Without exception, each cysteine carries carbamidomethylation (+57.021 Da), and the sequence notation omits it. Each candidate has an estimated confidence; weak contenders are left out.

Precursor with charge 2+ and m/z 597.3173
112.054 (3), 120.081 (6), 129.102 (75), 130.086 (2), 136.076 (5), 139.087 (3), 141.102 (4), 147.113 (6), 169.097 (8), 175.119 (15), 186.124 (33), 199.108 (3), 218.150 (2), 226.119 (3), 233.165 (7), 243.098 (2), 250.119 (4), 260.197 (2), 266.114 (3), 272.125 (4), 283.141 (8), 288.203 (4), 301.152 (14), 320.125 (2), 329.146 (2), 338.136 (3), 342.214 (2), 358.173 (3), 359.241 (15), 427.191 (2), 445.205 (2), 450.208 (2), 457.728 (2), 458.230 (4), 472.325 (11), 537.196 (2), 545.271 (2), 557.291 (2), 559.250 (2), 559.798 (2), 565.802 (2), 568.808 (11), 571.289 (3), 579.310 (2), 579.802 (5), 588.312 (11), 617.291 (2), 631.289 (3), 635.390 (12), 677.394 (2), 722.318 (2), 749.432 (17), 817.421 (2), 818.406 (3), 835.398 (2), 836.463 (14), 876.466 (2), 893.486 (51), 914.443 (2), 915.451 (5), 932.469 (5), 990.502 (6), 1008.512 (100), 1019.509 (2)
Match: GKDGSNYIALR, 99%
Modifications: none; Molecular formula: C51H84N16O17; Monoisotopic mass: 1192.6200 Da; Error: +0.0 ppm; Matched intensity: 65%; Bonds covered: 10 of 10; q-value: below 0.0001; Species: Arabidopsis thaliana; Neutral mass: 1192.620 Da
Fragment ions:
112.054 3 unassigned
120.081 6 unassigned
129.102 75 unassigned
130.086 2 unassigned
136.076 5 Y immonium
139.087 3 unassigned
141.102 4 unassigned
147.113 6 unassigned
169.097 8 b2-NH3
175.119 15 y1
186.124 33 b2
199.108 3 unassigned
218.150 2 unassigned
226.119 3 unassigned
233.165 7 unassigned
243.098 2 unassigned
250.119 4 unassigned
260.197 2 unassigned
266.114 3 unassigned
272.125 4 unassigned
283.141 8 b3-H2O
288.203 4 y2
301.152 14 b3
320.125 2 unassigned
329.146 2 unassigned
338.136 3 unassigned
342.214 2 y3-NH3
358.173 3 b4
359.241 15 y3
427.191 2 b5-H2O
445.205 2 b5
450.208 2 unassigned
457.728 2 unassigned
458.230 4 unassigned
472.325 11 y4
537.196 2 unassigned
545.271 2 unassigned
557.291 2 unassigned
559.250 2 b6
559.798 2 y10-H2O++
565.802 2 unassigned
568.808 11 y10++
571.289 3 unassigned
579.310 2 unassigned
579.802 5 unassigned
588.312 11 prec-H2O++
617.291 2 unassigned
631.289 3 unassigned
635.390 12 y5
677.394 2 unassigned
722.318 2 b7
749.432 17 y6
817.421 2 unassigned
818.406 3 unassigned
835.398 2 b8
836.463 14 y7
876.466 2 y8-NH3
893.486 51 y8
914.443 2 unassigned
915.451 5 unassigned
932.469 5 unassigned
990.502 6 y9-H2O
1008.512 100 y9
1019.509 2 b10

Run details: organism=Arabidopsis thaliana. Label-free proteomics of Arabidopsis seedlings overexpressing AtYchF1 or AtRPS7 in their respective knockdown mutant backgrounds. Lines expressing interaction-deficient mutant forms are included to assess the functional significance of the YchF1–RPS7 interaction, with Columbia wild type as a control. Sample details: material: whole seedlings; time: 11 days old. Proteins were proteolysed with trypsin. Fragment spectra were generated by HCD and measured on Orbitrap Fusion Lumos.